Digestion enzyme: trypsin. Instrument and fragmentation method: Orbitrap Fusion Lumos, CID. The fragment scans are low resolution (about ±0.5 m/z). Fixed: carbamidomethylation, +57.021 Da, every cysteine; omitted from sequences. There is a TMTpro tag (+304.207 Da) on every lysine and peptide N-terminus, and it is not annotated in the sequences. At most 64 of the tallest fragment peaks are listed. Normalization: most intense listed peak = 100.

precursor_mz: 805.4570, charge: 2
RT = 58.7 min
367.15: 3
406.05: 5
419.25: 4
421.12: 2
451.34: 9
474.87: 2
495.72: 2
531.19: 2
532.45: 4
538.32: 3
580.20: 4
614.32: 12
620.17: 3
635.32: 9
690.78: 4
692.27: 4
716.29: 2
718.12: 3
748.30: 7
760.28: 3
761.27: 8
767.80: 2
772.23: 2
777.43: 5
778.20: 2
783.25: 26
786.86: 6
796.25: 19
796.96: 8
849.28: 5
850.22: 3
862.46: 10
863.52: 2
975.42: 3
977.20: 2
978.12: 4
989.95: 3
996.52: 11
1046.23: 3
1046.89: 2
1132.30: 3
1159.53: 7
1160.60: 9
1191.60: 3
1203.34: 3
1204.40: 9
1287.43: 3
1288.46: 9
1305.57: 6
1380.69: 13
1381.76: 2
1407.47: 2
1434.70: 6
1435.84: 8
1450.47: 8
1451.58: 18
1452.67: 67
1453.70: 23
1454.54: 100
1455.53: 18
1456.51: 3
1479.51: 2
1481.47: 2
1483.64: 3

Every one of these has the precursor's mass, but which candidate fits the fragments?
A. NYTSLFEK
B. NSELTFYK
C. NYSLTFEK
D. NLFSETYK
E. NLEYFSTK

The answer is B, NSELTFYK. Matched b and y fragment ions: 6 for A, 12 for B, 5 for C, 7 for D and 7 for E.

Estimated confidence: confident, 98%
Fragment assignments:
mz,ion
451.34,y1
614.32,y2
761.27,y3
862.46,y4
1191.60,y7
419.25,b1
635.32,b3
748.30,b4
849.28,b5
996.52,b6
1159.53,b7
796.25,precursor-H2O 2+
850.22,b5 M+1
863.52,y4 M+1